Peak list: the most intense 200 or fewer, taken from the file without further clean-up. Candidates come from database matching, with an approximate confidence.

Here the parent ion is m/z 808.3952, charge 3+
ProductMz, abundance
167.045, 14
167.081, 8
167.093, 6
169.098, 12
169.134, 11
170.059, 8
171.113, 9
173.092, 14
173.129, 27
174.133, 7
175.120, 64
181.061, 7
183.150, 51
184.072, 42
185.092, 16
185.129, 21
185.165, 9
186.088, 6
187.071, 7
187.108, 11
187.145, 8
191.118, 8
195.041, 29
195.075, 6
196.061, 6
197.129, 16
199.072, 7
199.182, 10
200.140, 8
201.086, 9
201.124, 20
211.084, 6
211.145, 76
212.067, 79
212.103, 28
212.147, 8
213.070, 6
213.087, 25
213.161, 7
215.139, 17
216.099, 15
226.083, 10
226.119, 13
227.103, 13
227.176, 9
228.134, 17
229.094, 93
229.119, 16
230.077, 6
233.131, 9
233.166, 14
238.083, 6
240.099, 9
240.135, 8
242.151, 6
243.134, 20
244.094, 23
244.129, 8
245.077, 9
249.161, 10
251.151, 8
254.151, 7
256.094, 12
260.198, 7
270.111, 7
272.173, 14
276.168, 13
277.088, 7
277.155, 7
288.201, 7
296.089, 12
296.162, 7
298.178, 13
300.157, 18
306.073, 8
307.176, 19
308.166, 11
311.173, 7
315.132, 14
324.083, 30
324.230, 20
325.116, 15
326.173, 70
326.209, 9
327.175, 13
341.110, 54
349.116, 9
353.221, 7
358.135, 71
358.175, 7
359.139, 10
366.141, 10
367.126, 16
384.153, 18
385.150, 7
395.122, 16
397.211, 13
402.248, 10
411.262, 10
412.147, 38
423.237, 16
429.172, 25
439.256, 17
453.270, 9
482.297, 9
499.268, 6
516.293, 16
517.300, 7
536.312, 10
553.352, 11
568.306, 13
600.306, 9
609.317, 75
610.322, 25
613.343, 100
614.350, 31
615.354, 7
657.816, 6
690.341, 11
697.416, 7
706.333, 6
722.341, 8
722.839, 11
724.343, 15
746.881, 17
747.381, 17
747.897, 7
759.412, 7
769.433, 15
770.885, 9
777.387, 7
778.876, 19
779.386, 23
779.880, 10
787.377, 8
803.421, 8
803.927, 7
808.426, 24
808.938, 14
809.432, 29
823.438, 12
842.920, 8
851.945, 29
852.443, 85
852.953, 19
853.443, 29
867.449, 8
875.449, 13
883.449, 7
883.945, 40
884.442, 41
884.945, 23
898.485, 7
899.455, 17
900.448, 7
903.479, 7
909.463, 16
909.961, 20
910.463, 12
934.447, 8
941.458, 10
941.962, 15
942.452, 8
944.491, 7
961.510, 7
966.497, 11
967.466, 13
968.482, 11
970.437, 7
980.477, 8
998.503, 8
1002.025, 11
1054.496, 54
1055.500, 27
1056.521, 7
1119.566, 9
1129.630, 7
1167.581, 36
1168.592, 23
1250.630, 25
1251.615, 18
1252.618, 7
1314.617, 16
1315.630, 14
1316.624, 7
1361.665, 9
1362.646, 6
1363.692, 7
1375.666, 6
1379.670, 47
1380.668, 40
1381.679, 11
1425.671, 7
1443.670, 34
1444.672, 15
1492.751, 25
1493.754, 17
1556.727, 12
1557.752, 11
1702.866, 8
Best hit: NNEAIDPLIEM[Oxidation]LSDKDWFTR [very high, 99%]
PTMs: oxidation on M11; Molecular formula: C106H163N27O36S; Mass error: +6.7 ppm; Explained intensity: 46%; Bond coverage: 17 of 19; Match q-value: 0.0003; Protein match: HEAT repeat domain-containing protein (NITMOv2_1179, A0A0K2G9J4); Protein positions: 202-221; Protein's organism: Nitrospira moscoviensis
Identified fragments:
175.12	y1
276.17	y2
423.24	y3
609.32	y4
724.34	y5
852.44	y6
967.47	y7
1054.50	y8
1167.58	y9
1314.62	y10
657.82	y10 2+
1443.67	y11
722.34	y11 2+
778.88	y12 2+
883.95	y14 2+
941.46	y15 2+
229.09	b2
358.14	b3
429.17	b4
706.33	y5-H2O
1379.67	y11-CH4SO
1492.75	y12-CH4SO
746.88	y12-CH4SO 2+
851.95	y14-CH4SO 2+
909.46	y15-CH4SO 2+
211.08	b2-H2O
212.07	b2-NH3
341.11	b3-NH3
412.15	b4-NH3
300.16	internal AID
315.13	internal NEA
324.23	internal PLI
326.17	internal IDP
397.21	internal AIDP
439.26	internal IDPL
453.27	internal PLIE
600.31	internal PLIEM[Oxidation]
213.07	b2-NH3 13C
327.18	internal IDP 13C
359.14	b3 13C
610.32	y4 13C
722.84	y11 2+ 13C
747.38	y12-CH4SO 2+ 13C
853.44	y6 13C
884.44	y14 2+ 13C
884.95	y14 2+ 13C2
909.96	y15-CH4SO 2+ 13C
910.46	y15-CH4SO 2+ 13C2
941.96	y15 2+ 13C
1055.50	y8 13C
1168.59	y9 13C
1315.63	y10 13C
1316.62	y10 13C2
1380.67	y11-CH4SO 13C
1381.68	y11-CH4SO 13C2
1444.67	y11 13C
1493.75	y12-CH4SO 13C

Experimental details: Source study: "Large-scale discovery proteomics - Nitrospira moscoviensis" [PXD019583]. Organism: Nitrospira moscoviensis. The sample: strain: M-1; genome: NZ_CP011801.1; material: cells; medium: NOB mineral salts medium with nitrite; setting: membrane bioreactor, steady state; extract: membrane protein fraction (DDM solubilised). Cleavage enzyme: trypsin. Measured on Q Exactive.